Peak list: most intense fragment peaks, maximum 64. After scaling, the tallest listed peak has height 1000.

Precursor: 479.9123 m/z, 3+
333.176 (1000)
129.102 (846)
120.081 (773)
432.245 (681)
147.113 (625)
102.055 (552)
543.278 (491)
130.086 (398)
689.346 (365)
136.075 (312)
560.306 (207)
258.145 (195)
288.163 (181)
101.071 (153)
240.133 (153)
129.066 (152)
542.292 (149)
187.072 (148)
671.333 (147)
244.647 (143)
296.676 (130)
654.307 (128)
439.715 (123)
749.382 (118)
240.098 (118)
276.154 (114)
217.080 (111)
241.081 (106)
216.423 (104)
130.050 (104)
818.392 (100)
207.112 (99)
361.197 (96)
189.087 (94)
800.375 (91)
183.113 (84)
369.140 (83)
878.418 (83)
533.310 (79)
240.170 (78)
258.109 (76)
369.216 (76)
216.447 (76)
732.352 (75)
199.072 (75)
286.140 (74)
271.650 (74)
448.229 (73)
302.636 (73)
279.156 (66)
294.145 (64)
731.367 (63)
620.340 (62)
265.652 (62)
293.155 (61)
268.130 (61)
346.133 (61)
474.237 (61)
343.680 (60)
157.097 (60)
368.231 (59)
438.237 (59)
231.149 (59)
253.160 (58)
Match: KKEFSEEQVGEK
How sure: high
Molecular formula: C62H100N16O23; Monoisotopic mass: 1436.7147 Da; Precursor error: +0.2 ppm; Backbone bonds with an ion: 9 of 11; Source protein: Succinate dehydrogenase [ubiquinone] iron-sulfur subunit, mitochondrial (SDHB1, A0A1Z4EAX0); Precursor neutral mass: 1436.715 Da
Peaks accounted for: 101.071 -> Imm-Q; 102.055 -> Imm-E; 120.081 -> Imm-F; 129.102 -> b2²⁺; 130.086 -> y1-NH3; 147.113 -> y1; 157.097 -> internal VG; 187.072 -> internal GE; 189.087 -> internal SE-CO; 199.072 -> internal SE-H2O; 217.080 -> internal SE; 240.098 -> internal EQ-H2O; 240.170 -> b2-NH3; 258.109 -> internal EQ; 258.145 -> y2-H2O; 268.130 -> internal VGE-H2O; 271.650 -> y5-H2O²⁺; 276.154 -> y2; 286.140 -> internal VGE; 333.176 -> y3; 368.231 -> b3-H2O; 369.216 -> b3-NH3; 432.245 -> y4; 439.715 -> b7²⁺; 474.237 -> precursor-NH3³⁺; 533.310 -> b4; 542.292 -> y5-H2O; 543.278 -> y5-NH3; 560.306 -> y5; 620.340 -> b5; 671.333 -> y6-H2O; 689.346 -> y6; 731.367 -> b6-H2O; 732.352 -> b6-NH3; 749.382 -> b6; 800.375 -> y7-H2O; 818.392 -> y7; 878.418 -> b7

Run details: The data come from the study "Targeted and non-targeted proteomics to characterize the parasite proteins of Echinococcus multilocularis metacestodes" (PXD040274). Sample species: Echinococcus multilocularis. Experimental condition: material: metacestode vesicle tissue; method: nanoLC C18, Q Exactive, data-dependent label-free. The digest was prepared with trypsin. The method of fragmentation was HCD.